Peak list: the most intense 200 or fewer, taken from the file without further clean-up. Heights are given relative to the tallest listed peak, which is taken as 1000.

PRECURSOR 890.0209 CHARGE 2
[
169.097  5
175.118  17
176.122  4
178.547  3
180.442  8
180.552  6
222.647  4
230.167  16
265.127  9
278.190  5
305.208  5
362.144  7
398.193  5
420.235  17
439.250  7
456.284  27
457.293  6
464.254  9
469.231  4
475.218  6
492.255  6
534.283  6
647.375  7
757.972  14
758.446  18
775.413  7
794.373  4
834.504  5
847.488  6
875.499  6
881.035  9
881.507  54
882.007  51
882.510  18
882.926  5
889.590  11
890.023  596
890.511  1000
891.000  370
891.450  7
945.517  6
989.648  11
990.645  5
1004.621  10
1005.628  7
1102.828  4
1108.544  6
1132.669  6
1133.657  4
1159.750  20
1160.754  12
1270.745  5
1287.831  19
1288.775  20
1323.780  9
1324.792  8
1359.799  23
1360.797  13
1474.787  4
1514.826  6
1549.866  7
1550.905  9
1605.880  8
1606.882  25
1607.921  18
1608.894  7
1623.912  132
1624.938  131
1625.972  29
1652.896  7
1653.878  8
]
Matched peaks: none
What it could be: no confident match
Observed mass: 1778.027 Da

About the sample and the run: Organisms in this study: Homo sapiens and Bos taurus. Peptides were generated by digestion with trypsin. Acquisition details: instrument Orbitrap Ascend, fragmentation HCD.